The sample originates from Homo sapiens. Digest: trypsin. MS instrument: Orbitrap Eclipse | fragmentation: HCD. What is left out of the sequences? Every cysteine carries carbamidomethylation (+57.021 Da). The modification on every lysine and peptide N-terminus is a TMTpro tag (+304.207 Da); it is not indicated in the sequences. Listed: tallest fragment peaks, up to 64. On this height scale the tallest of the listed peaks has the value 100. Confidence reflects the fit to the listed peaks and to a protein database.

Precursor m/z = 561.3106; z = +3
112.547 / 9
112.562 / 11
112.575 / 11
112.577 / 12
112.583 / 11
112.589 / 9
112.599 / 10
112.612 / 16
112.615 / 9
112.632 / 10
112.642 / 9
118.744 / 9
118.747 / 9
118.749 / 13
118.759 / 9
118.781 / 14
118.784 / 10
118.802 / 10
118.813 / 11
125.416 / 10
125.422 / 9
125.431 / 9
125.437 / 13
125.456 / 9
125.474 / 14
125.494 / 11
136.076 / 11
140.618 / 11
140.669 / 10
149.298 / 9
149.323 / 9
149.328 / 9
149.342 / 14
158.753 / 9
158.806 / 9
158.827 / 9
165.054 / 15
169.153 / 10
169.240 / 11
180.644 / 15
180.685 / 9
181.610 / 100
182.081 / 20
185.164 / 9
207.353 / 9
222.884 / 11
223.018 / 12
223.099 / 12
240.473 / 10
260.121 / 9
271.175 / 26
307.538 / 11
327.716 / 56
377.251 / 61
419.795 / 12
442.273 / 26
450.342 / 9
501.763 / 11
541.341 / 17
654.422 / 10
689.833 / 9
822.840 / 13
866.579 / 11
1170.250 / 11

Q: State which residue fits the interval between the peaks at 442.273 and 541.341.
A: The residue mass of valine (V) is 99.068, which matches the gap of 99.068.

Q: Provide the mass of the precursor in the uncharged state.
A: Neutral mass = 3 × (m/z − 1.00728) = 1680.910 Da.

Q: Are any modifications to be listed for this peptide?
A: None.

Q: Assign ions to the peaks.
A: [(182.08, "y1 +Y"), (442.27, "b1 +H"), (541.34, "b2 +V"), (271.18, "b2++"), (654.42, "b3 +L"), (327.72, "b3++"), (377.25, "b4++ +V"), (866.58, "b5 +I"), (136.08, "Y immonium")]

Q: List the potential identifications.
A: HVLVILTDMSSY [high, 99%]

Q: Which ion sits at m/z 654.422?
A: The peak at m/z 654.422 is assigned to b3, which represents the first 3 residues (HVL), charge 1+.

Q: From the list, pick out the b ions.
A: b1, b2, b3, b4 and b5.

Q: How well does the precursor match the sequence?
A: Theoretical m/z 561.3100; mass error +1.1 ppm.

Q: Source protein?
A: V-type proton ATPase subunit B, kidney isoform (ATP6V1B1, P15313), residues 286 to 297; number of other genes with the same peptide: 1.